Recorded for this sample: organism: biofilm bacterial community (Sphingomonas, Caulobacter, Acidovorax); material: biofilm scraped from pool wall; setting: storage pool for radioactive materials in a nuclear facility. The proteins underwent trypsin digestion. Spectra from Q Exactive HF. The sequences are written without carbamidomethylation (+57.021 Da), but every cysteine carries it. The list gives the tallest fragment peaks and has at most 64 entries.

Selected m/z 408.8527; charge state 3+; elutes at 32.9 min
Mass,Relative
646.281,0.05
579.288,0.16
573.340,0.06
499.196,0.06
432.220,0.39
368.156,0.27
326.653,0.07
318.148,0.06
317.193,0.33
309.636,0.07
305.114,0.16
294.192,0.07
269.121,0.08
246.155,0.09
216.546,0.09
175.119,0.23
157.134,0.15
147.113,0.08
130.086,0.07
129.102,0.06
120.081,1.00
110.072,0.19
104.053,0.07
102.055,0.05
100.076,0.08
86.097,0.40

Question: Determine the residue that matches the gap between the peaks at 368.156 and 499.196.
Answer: Spacing 131.040 -> methionine (M), residue mass 131.040.

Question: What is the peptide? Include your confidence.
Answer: TEHMFFDAAR
Confidence: 0.99

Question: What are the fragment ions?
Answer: {"E immonium": 102.055, "M immonium": 104.053, "H immonium": 110.072, "F immonium": 120.081, "y1": 175.119, "y2": 246.155, "y3": 317.193, "b3": 368.156, "y4": 432.220, "b4": 499.196, "y5": 579.288}

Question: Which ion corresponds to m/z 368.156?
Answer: The annotation at m/z 368.156 is b3, which stands for the first 3 residues (TEH), charge 1+.